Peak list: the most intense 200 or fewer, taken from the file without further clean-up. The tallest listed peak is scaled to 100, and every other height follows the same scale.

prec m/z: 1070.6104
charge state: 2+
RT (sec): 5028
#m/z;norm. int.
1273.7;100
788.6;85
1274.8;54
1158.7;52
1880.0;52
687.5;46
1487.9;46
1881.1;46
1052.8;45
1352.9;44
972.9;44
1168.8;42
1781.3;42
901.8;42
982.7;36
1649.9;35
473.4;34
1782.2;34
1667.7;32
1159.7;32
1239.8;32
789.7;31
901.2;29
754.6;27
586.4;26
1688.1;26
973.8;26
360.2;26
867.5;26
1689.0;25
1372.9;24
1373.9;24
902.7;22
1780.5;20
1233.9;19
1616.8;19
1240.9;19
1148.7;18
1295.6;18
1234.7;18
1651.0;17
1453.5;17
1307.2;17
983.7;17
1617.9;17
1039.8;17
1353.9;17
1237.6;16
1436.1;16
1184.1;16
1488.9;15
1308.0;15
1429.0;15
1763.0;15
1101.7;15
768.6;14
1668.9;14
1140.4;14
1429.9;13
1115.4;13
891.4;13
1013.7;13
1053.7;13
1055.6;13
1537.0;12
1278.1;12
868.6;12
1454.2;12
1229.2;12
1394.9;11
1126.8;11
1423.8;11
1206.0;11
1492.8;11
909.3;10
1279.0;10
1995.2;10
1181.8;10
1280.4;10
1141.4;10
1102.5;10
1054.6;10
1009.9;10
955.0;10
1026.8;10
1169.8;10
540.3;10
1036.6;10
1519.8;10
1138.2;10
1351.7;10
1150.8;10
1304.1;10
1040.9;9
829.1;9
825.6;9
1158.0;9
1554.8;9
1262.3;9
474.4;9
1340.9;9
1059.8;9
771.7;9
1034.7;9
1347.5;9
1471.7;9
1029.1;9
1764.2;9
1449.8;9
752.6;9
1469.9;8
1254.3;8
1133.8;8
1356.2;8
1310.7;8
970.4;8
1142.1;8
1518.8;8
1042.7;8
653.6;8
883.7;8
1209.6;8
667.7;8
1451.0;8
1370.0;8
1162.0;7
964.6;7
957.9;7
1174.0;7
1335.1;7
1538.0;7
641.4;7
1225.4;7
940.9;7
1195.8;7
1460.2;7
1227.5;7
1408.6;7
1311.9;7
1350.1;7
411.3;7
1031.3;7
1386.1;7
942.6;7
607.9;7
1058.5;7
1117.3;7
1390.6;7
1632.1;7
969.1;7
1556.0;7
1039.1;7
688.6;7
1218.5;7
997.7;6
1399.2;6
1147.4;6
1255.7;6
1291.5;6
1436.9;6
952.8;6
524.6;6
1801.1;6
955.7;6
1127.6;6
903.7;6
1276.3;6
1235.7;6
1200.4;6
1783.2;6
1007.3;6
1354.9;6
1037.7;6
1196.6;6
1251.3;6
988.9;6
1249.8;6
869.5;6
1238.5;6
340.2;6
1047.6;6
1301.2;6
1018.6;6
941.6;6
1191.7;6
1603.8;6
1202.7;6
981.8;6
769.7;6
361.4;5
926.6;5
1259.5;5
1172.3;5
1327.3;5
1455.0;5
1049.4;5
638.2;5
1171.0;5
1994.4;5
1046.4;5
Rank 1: LLIIAEDVDGEALTTLIVNK
Probability correct: 99%
Calculated monoisotopic mass: 2139.2039 Da
Precursor mass error: +1.1 ppm
Intensity explained: 54%
Bond coverage: 17 of 19
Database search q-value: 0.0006
From protein: Chaperonin GroEL (groEL, A0A1M5YVS5)
Protein's organism: Butyrivibrio fibrisolvens
Explained peaks: 1273.7 y12, 788.6 y7, 1274.8 y12 M+1, 1158.7 y11, 1880.0 b18, 687.5 y6, 1487.9 y14, 1881.1 b18 M+1, 1352.9 b13, 972.9 y9, 1168.8 b11, 1781.3 b17, 901.8 y8, 982.7 b9, 1649.9 b16-H2O, 473.4 y4, 1782.2 b17 M+1, 1159.7 y11 M+1, 1239.8 b12, 789.7 y7 M+1, 901.2 y17 2+, 586.4 y5, 1688.1 y16, 973.8 y9 M+1, 360.2 y3, 867.5 b8, 1689.0 y16 M+1, 1372.9 y13, 1373.9 y13 M+1, 902.7 y8 M+1, 1616.8 y15, 1240.9 b12 M+1, 1651.0 b16-H2O M+1, 983.7 b9 M+1, 1617.9 y15 M+1, 1039.8 b10, 1353.9 b13 M+1, 1488.9 y14 M+1, 1763.0 b17-H2O, 1101.7 y10, 768.6 b7, 1537.0 b15-H2O, 868.6 b8 M+1, 1169.8 b11 M+1, 1040.9 b10 M+1, 1554.8 b15, 474.4 y4 M+1, 1764.2 b17-H2O M+1, 1469.9 y14-H2O, 653.6 b6, 883.7 y8-H2O, 964.6 b9-H2O, 1538.0 b15-H2O M+1, 688.6 y6 M+1, 1255.7 y12-H2O, 524.6 b5, 1801.1 y17, 955.7 y9-NH3, 340.2 b3, 769.7 b7 M+1, 361.4 y3 M+1, 1994.4 b19

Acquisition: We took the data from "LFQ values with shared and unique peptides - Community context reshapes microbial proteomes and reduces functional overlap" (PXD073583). The sample: medium: YCFA medium. The protein sample was treated with trypsin for digestion. The peptide ions were fragmented by CID. Fragment masses are of low resolution, good to about 0.5 m/z.